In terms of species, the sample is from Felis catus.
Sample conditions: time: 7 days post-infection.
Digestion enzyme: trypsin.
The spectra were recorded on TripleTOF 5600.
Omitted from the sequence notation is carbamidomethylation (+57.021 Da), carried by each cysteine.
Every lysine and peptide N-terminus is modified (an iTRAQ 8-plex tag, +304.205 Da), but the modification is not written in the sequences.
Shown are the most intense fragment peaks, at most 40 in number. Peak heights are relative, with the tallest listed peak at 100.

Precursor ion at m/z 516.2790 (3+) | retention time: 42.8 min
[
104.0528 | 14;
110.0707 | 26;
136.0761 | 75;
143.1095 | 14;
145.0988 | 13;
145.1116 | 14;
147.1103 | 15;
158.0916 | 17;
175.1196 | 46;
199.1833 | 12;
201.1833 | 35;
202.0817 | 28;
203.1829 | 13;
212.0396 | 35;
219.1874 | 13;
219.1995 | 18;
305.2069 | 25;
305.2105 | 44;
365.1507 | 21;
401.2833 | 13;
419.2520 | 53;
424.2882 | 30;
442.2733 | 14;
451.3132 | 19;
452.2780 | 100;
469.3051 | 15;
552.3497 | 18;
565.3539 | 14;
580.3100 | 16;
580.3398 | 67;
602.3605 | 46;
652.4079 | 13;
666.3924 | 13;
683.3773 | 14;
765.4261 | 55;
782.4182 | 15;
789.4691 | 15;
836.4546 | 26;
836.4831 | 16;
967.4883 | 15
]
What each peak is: 175.1196 y1 +R, 401.2833 y3 +LL, 602.3605 y5 +SN, 765.4261 y6 +Y, 836.4546 y7 +A, 967.4883 y8 +M, 452.2780 b1 +F, 580.3398 b2 +Q, 782.4182 b4 +MA, 158.0916 y1-NH3, 424.2882 a1, 552.3497 a2, 683.3773 a3, 202.0817 internal SN, 104.0528 immonium M, 136.0761 immonium Y, 305.2105 cleaved tag
Assignment: FQMAYSNLLR
Confidence in the match: near certain
Could also be: none found
PTMs: only the fixed ones
Formula: C63[13C]7H111N18[15N]O18S
Precursor error: -8.3 ppm
Matched intensity: 58%
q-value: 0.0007
Protein: Signal recognition particle 14 kDa protein (SRP14, A0ABI7Y935)
Residues: 118-127
Species: Felis catus
Measured neutral mass: 1545.815 Da
Residues whose order the peaks leave open: S6-N7